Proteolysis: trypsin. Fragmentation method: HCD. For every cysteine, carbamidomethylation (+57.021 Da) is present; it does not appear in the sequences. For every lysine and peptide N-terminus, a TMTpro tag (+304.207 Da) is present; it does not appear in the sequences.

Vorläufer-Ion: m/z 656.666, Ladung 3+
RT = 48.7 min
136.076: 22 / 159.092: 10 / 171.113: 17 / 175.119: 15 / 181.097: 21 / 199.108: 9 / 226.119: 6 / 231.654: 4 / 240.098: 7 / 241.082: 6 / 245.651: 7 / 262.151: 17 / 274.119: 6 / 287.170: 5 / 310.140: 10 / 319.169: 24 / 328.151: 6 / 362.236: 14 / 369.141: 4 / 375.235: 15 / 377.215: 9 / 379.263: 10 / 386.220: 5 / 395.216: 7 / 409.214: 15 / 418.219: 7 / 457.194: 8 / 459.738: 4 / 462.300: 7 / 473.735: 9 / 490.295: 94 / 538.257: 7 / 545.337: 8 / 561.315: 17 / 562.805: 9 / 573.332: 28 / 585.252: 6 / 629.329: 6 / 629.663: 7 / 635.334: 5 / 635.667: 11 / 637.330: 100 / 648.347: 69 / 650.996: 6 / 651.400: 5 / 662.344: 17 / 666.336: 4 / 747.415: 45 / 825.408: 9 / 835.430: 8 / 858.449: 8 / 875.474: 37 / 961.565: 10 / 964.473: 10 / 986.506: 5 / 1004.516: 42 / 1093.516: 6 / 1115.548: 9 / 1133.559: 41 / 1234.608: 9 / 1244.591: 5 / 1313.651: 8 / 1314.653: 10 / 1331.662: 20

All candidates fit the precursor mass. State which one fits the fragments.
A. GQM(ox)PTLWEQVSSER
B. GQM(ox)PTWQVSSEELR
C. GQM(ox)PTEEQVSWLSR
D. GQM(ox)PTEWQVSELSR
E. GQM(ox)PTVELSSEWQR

The answer is C. A count of matched b and y ions gives 9 for A, 9 for B, 18 for C, 13 for D and 9 for E.

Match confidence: near certain, 99%
Assigned peaks: 159.092 -> imm. W; 171.113 -> internal-PT-CO; 175.119 -> y1; 181.097 -> internal-PT-H2O; 199.108 -> internal-PT; 262.151 -> y2; 274.119 -> internal-SW; 310.140 -> internal-PTE-H2O; 328.151 -> internal-PTE; 362.236 -> b1; 375.235 -> y3; 457.194 -> internal-PTEE; 462.300 -> a2; 490.295 -> b2; 561.315 -> y4; 573.332 -> b3-CH4SO; 585.252 -> internal-PTEEQ; 635.334 -> prec-CH4SO+++; 635.667 -> prec-CH4SO+++ M+1; 637.330 -> b3; 648.347 -> y5; 650.996 -> prec-NH3+++; 666.336 -> y11++; 747.415 -> y6; 835.430 -> b5; 858.449 -> y7-NH3; 875.474 -> y7; 964.473 -> b6; 986.506 -> y8-H2O; 1004.516 -> y8; 1093.516 -> b7; 1115.548 -> y9-H2O; 1133.559 -> y9; 1234.608 -> y10; 1313.651 -> y11-H2O; 1314.653 -> y11-H2O M+1; 1331.662 -> y11